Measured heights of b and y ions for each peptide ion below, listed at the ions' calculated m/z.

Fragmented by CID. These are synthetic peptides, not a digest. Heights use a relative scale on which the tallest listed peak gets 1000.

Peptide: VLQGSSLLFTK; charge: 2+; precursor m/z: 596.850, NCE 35
-----
[213.160, 110] = b2
[248.160, 90] = y2
[341.218, 150] = b3
[395.229, 210] = y3
[398.240, 30] = b4
[485.272, 30] = b5
[490.774, 1000] = y9^2+
[508.313, 150] = y4
[547.316, 150] = y10^2+
[572.304, 20] = b6
[621.397, 60] = y5
[685.388, 50] = b7
[708.429, 110] = y6
[795.461, 100] = y7
[798.472, 120] = b8
[852.483, 660] = y8
[945.540, 80] = b9
[980.541, 500] = y9
[1046.588, 30] = b10
-----

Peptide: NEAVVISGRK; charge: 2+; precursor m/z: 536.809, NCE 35
-----
[244.093, 340] = b2
[280.679, 30] = y5^2+
[315.130, 660] = b3
[330.214, 30] = y6^2+
[360.235, 140] = y3
[379.748, 30] = y7^2+
[414.198, 370] = b4
[415.266, 400] = y8^2+
[447.267, 360] = y4
[463.756, 10] = b9^2+
[479.788, 70] = y9^2+
[513.267, 220] = b5
[560.352, 520] = y5
[626.351, 60] = b6
[659.420, 1000] = y6
[713.383, 30] = b7
[758.488, 420] = y7
[829.525, 320] = y8
[926.505, 90] = b9
-----

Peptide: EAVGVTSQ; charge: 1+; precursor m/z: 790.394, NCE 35
-----
[234.108, 62] = y2
[300.155, 37] = b3
[335.156, 395] = y3
[357.177, 321] = b4
[434.225, 99] = y4
[456.245, 716] = b5
[491.246, 556] = y5
[557.293, 531] = b6
[590.314, 1000] = y6
[644.325, 667] = b7
[661.352, 37] = y7
-----

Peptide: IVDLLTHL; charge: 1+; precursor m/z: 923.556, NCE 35
-----
[269.161, 100] = y2
[328.187, 140] = b3
[370.208, 360] = y3
[441.271, 110] = b4
[483.293, 140] = y4
[554.355, 60] = b5
[596.377, 280] = y5
[655.403, 190] = b6
[711.404, 230] = y6
[792.461, 1000] = b7
[810.472, 340] = y7
-----

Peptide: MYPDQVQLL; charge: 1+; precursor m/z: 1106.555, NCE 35
-----
[472.313, 10] = y4
[507.191, 40] = b4
[600.372, 40] = y5
[635.249, 60] = b5
[734.318, 360] = b6
[812.451, 1000] = y7
[862.376, 230] = b7
[975.515, 830] = y8
-----

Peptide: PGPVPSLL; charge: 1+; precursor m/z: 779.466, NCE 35
-----
[245.186, 40] = y2
[252.134, 40] = b3
[332.218, 20] = y3
[351.203, 380] = b4
[429.271, 1000] = y4
[448.255, 60] = b5
[528.339, 20] = y5
[535.287, 80] = b6
[625.392, 210] = y6
[648.372, 380] = b7
[682.413, 40] = y7
-----

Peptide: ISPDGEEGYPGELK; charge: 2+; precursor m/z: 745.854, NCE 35
-----
[260.197, 10] = y2
[543.314, 180] = y5
[599.267, 20] = b6
[645.796, 1000] = y12^2+
[689.312, 70] = y13^2+
[706.377, 20] = y6
[728.310, 30] = b7
[763.398, 70] = y7
[892.441, 60] = y8
[948.395, 100] = b9
[1021.484, 10] = y9
[1078.505, 40] = y10
[1193.532, 10] = y11
[1231.511, 20] = b12
[1290.585, 40] = y12
-----

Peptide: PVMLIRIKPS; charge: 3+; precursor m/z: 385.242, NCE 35
-----
[197.128, 110] = b2
[203.103, 170] = y2
[328.169, 30] = b3
[355.723, 10] = b6^2+
[357.237, 70] = y6^2+
[413.779, 70] = y7^2+
[441.253, 20] = b4
[444.282, 10] = y4
[476.312, 70] = b8^2+
[479.299, 1000] = y8^2+
[528.834, 470] = y9^2+
[600.383, 10] = y5
[713.467, 20] = y6
[826.551, 20] = y7
-----

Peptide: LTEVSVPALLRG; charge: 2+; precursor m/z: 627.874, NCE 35
-----
[215.139, 100] = b2
[232.140, 70] = y2
[313.703, 40] = y6^2+
[344.182, 140] = b3
[345.224, 150] = y3
[443.250, 330] = b4
[458.309, 70] = y4
[520.809, 100] = y10^2+
[529.346, 50] = y5
[530.282, 210] = b5
[571.332, 50] = y11^2+
[590.358, 260] = b11^2+
[725.467, 400] = y7
[726.403, 130] = b7
[812.499, 1000] = y8
[910.524, 20] = b9
[911.567, 300] = y9
[1023.608, 20] = b10
[1040.610, 220] = y10
-----

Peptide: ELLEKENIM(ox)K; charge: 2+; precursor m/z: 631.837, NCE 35
-----
[243.134, 368] = b2
[294.148, 211] = y2
[356.218, 53] = b3
[389.710, 105] = y6^2+
[407.232, 53] = y3
[454.231, 105] = y7^2+
[485.261, 158] = b4
[510.773, 1000] = y8^2+
[521.275, 263] = y4
[567.315, 316] = y9^2+
[613.356, 158] = b5
[650.318, 421] = y5
[742.398, 105] = b6
[778.413, 684] = y6
[856.441, 53] = b7
[907.455, 526] = y7
[969.525, 211] = b8
[1020.539, 316] = y8
[1116.561, 158] = b9
-----